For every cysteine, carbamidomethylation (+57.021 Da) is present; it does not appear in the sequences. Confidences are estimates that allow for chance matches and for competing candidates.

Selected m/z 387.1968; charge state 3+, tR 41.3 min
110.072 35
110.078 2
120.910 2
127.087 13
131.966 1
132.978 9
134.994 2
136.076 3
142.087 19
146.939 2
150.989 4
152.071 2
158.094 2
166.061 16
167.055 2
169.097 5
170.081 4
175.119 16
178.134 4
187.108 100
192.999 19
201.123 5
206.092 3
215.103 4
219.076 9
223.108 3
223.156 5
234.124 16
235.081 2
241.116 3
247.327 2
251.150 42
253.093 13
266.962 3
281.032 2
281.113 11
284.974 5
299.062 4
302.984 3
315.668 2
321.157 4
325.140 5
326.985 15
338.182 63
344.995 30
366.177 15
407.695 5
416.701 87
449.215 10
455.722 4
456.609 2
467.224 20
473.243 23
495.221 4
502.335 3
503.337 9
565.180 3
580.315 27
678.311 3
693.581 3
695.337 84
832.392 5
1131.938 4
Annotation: 175.12 (y1 +R), 338.18 (y2 +Y), 467.22 (y3 +E), 580.32 (y4 +I), 695.34 (y5 +D), 832.39 (y6 +H), 416.70 (y6++), 473.24 (y7++ +L), 215.10 (b2 +DV), 158.09 (y1-NH3), 321.16 (y2-NH3), 449.22 (y3-H2O), 678.31 (y5-NH3), 407.70 (y6-H2O++), 187.11 (a2), 223.16 (LH-CO internal), 251.15 (LH internal), 253.09 (HD internal), 366.18 (LHD internal), 495.22 (HDIE internal), 110.07 (Imm-H), 136.08 (Imm-Y)
Best candidate: DVLHDIEYR
Conf.: confident, 99%
Modified residues: none | Matched intensity: 69% | Bonds covered: 7 of 8 | From protein: START domain-containing protein 10 (STARD10, Q9Y365)

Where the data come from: The sample was prepared from Homo sapiens. Fragmentation: HCD.